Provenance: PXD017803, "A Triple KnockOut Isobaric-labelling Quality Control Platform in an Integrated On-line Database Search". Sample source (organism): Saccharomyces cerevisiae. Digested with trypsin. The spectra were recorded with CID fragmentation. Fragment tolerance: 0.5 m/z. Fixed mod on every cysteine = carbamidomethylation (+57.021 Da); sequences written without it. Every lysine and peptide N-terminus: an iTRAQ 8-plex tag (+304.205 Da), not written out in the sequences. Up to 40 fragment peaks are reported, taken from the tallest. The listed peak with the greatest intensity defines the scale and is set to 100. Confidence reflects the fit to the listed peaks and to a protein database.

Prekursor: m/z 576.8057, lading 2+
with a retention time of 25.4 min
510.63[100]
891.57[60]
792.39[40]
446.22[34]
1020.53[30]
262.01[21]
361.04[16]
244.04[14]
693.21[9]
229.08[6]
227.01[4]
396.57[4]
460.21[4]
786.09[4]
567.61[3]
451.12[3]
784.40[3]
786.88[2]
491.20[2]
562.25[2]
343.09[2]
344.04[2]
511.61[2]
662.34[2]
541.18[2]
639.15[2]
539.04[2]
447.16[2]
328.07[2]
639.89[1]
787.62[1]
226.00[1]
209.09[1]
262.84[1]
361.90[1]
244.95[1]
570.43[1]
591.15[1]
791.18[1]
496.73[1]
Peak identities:
- y2, 262.01
- y3, 361.04
- y4, 460.21
- y6, 662.34
- b1, 491.20
- b2, 562.25
- b3, 693.21
- b4, 792.39
- b5, 891.57
- b6, 1020.53
- y2-H2O, 244.04
- y3-H2O, 343.09
- y3 iso1, 361.90
ID: WAMVVEN
Reliability: firm, 99%
Theoretical neutral mass: 1151.5952 Da
Precursor mass error: +1.4 ppm
Intensity explained: 52%
Protein match: Peroxiredoxin AHP1 (AHP1, P38013)
Residues: 142-148